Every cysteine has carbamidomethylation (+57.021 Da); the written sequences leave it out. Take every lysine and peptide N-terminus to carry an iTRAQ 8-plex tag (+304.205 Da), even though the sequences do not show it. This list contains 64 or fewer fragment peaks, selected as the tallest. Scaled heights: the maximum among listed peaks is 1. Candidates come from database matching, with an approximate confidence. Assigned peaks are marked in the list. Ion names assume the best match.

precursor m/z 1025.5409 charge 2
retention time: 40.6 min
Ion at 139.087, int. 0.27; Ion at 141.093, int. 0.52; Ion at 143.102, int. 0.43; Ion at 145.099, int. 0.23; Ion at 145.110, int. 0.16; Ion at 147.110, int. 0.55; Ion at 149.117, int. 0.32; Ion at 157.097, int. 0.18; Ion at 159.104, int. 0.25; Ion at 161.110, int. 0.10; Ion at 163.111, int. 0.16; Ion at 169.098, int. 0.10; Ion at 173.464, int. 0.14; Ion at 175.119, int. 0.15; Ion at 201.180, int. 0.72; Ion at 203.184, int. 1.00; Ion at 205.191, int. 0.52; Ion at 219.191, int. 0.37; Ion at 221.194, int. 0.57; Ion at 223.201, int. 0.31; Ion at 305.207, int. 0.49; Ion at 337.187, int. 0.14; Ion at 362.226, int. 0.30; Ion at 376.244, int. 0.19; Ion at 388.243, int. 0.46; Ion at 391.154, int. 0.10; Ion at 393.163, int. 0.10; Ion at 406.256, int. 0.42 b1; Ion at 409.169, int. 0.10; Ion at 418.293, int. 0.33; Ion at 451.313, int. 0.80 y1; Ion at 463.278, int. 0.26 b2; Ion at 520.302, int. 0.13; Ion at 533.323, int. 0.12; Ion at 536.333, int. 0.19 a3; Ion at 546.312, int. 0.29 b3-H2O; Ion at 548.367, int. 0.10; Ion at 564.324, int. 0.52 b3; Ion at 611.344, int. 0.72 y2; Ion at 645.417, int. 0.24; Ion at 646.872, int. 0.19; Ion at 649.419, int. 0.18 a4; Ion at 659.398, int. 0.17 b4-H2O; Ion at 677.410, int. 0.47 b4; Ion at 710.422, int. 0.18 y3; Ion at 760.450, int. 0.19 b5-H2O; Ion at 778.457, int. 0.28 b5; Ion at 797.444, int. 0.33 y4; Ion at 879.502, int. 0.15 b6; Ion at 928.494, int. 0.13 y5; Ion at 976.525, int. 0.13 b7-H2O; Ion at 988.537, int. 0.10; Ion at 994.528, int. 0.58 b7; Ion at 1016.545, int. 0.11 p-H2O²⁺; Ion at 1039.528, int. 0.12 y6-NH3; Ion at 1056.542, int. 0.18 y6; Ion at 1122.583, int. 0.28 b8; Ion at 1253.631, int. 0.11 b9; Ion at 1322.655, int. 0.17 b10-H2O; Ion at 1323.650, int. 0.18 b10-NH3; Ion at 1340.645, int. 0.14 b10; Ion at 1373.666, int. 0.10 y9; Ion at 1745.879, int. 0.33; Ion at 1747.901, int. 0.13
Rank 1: TGTLTTN(+0.98)QMSVCK
Confidence: very high, 99%
Elemental formula: C71[13C]14H148N22[15N]2O29S2
Error: -1.1 ppm
Intensity explained: 41%
Precursor neutral mass: 2049.067 Da
Residues whose order the peaks leave open: none

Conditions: Species sampled: Sus scrofa domesticus. Experimental condition: run type: fraction series; strain: Duroc x Landrace x Large White crossbred; material: longissimus dorsi skeletal muscle; multiplexed diets: control (1.31% lysine), lysine deficiency (0.83% lysine), lysine rescue, pooled reference; fraction: 14. Digestion enzyme: trypsin. Tandem mass spectra were obtained on Orbitrap Fusion by means of HCD fragmentation.